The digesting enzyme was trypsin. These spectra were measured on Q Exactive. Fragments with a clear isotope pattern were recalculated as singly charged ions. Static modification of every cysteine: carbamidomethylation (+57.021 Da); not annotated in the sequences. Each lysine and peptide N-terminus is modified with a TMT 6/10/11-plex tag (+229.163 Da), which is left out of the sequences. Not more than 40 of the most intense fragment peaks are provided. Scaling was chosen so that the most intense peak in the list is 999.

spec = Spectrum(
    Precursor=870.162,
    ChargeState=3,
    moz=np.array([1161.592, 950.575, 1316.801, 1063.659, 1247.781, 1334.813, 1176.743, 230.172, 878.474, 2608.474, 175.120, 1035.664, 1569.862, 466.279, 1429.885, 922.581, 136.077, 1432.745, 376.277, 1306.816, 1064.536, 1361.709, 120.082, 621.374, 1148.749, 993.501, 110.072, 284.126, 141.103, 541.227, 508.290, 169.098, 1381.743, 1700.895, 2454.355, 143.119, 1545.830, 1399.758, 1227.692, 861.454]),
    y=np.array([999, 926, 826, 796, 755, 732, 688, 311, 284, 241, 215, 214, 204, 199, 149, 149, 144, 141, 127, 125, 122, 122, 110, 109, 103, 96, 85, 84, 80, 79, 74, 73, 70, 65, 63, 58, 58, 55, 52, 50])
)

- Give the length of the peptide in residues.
  Length: 19 residues.

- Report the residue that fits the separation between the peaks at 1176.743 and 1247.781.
  The gap equals 71.038 and corresponds to alanine (A), which has a residue mass of 71.037.

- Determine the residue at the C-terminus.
  Arginine, symbol R.

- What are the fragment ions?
  y1 +R	175.120
y4 +GLY	508.290
y5 +I	621.374
y7 +QE	878.474
y8 +D	993.501
y9 +A	1064.536
y10 +P	1161.592
y12 +SI	1361.709
y13 +A	1432.745
y14 +I	1545.830
b4	950.575
b5 +I	1063.659
b6 +I	1176.743
b7 +A	1247.781
b8 +S	1334.813
y7-NH3	861.454
b8-H2O	1316.801
b9-H2O	1429.885
a4	922.581
a5	1035.664
a6	1148.749
a8	1306.816
precursor	2608.474
PA-CO internal	141.103
PA internal	169.098
PAD internal	284.126
PADQE internal	541.227
imm(Y)	136.077
whole tag	230.172

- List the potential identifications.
    YKAEIIASIPADQEIGLYR (99%)

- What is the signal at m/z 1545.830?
  m/z 1545.830, ion y14, the last 14 residues (IASIPADQEIGLYR), charge 1+.

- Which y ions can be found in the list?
  y1, y4, y5, y7, y8, y9, y10, y12, y13 and y14.